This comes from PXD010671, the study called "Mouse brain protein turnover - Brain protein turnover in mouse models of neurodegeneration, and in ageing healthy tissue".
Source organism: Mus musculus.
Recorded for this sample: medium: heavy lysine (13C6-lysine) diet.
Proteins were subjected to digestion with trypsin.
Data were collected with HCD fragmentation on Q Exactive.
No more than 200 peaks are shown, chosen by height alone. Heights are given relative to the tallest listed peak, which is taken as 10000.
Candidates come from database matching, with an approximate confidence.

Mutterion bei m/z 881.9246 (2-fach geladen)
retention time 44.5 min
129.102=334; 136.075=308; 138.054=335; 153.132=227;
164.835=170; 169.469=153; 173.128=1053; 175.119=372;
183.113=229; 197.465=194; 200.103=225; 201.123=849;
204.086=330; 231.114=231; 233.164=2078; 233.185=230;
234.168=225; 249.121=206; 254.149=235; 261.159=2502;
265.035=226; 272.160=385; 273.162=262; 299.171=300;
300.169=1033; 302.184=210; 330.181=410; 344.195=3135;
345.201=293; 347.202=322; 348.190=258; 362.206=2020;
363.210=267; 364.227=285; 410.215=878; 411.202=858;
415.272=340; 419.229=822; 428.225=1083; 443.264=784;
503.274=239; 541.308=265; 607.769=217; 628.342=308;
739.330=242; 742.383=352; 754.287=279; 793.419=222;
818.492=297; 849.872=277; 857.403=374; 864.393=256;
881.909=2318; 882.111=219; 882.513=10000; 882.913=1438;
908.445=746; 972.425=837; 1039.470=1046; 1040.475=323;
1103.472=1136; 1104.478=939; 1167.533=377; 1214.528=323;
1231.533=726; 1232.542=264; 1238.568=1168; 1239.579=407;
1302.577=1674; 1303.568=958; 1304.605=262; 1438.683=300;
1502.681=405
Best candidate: IFTVAQMDDNSIQM(+15.99)K(+6.02)
Posterior probability: 0.99
Other candidates: none in contention
Modifications: oxidation on M14 and a heavy SILAC label on K15; Theoretical neutral mass: 1761.8373 Da; Intensity explained: 56%; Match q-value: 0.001; Observed mass: 1761.835 Da; Order not fixed by the main ion series: I1-F2
Peak assignments:
  153.132 y1
  173.128 int. TV-28
  183.113 int. TV-18
  200.103 int. AQ
  201.123 int. TV
  231.114 int. FT-18
  233.164 a2
  234.168 a2+i
  249.121 int. FT
  254.149 int. TVA-18
  261.159 b2
  272.160 int. TVA
  299.171 int. VAQ
  300.169 y2
  330.181 int. FTV-18
  344.195 b3-18
  345.201 b3-18+i
  348.190 int. FTV
  362.206 b3
  363.210 b3+i
  364.227 y3-64
  410.215 y3-18
  411.202 y3-17
  419.229 int. FTVA
  428.225 y3
  443.264 b4-18
  541.308 y4
  628.342 y5
  742.383 y6
  857.403 y7
  972.425 y8
  1103.472 y9
  1104.478 y9+i
  1167.533 y10-64
  1231.533 y10
  1232.542 y10+i
  1238.568 y11-64
  1239.579 y11-64+i
  1302.577 y11
  1438.683 y13-64
  1502.681 y13